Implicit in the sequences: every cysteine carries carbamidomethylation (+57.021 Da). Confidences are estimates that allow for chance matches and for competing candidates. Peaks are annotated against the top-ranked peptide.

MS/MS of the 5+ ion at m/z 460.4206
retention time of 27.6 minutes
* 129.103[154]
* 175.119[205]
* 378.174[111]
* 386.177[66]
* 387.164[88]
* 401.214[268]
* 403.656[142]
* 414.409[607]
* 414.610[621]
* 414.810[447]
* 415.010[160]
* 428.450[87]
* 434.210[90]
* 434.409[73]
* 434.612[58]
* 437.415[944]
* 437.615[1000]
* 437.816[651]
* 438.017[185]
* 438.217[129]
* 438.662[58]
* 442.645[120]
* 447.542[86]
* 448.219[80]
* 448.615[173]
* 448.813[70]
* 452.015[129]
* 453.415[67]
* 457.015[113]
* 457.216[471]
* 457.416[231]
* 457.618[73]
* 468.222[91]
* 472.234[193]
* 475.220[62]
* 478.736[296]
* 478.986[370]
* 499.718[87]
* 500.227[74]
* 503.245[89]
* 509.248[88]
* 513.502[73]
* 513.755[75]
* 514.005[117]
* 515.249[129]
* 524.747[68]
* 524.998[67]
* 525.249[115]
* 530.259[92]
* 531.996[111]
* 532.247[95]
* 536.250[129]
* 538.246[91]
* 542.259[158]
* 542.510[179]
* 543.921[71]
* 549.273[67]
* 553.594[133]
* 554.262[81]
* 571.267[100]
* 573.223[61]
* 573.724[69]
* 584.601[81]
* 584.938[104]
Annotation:
y_1 +R	175.119
y_3 +PE	401.214
y_4 +E	530.259
y_12+++	472.234
y_13+++ +E	515.249
y_14+++ +D	553.594
y_17^5 +RPR	414.409
y_18^5 +D	437.415
b_3 +DDR	387.164
b_6++ +PRD	378.174
b_9++ +EGG	499.718
b_11+++ +WR	447.542
b_13+++ +SA	500.227
b_14+++ +N	538.246
y_9-NH3++	549.273
parent-NH3^5	457.015
y_17^5 M+1	414.610
y_17^5 M+2	414.810
y_17^5 M+3	415.010
y_18^5 M+1	437.615
y_18^5 M+2	437.816
y_18^5 M+3	438.017
Putative peptide: DDRPRDEGGWRSANREPER (confidence 99%)
Formula: C92H144N36O34 | Theoretical neutral mass: 2297.0646 Da | Error: +0.9 ppm | Intensity explained: 56% | Organism: Trichoplusia ni | Residues whose order the peaks leave open: P4-R5, W10-R11, S12-A13, P17-E18

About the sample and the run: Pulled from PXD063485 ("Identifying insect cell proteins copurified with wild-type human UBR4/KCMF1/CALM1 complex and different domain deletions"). Organism of origin: Trichoplusia ni. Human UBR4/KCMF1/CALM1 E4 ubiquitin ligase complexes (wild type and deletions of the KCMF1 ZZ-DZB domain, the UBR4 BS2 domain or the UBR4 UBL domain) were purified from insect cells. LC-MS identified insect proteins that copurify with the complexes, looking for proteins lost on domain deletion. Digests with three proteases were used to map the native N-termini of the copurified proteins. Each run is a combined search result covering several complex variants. Experimental condition: strain: High Five cells; material: purified recombinant human UBR4/KCMF1/CALM1 complex with copurified insect proteins; extract: HisTrap affinity and size-exclusion purification. The proteins were cleaved with Asp-N. The spectra come from Orbitrap Exploris 480, and fragmentation was by HCD.